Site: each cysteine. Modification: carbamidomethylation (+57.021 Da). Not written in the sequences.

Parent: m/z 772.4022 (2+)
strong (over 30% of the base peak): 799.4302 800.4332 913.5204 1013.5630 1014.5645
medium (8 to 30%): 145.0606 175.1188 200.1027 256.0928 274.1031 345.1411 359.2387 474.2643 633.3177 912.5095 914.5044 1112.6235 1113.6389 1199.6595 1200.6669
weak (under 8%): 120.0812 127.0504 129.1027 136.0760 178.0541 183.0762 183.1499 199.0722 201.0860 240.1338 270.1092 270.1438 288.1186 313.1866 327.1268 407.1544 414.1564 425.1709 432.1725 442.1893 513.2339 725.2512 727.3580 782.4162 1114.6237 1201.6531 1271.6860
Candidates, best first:
1. GSEASVTLPLDDALR	99%
Mods: none | Elemental formula: C65H110N18O25 | Mass error: +0.6 ppm | Bonds covered: 10 of 14 | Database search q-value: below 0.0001 | Protein's organism: Amycolatopsis mediterranei | Observed mass: 1542.790 Da | Order not shown by the fragments: G1-S2, P9-D11, A13-L14
Fragment matches: 175.1188 (y1) | 359.2387 (y3) | 474.2643 (y4) | 799.4302 (y7) | 912.5095 (y8) | 1013.5630 (y9) | 1112.6235 (y10) | 1199.6595 (y11) | 145.0606 (b2) | 274.1031 (b3) | 345.1411 (b4) | 432.1725 (b5) | 127.0504 (b2-H2O) | 256.0928 (b3-H2O) | 327.1268 (b4-H2O) | 414.1564 (b5-H2O) | 513.2339 (b6-H2O) | 727.3580 (b8-H2O) | 183.0762 (internal EA-H2O) | 201.0860 (internal EA) | 270.1092 (internal SEA-H2O) | 288.1186 (internal SEA)

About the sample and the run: The origin of the sample is Amycolatopsis mediterranei S699. Recorded for this sample: material: cells. Digestion enzyme: trypsin. Spectrometer: Q Exactive.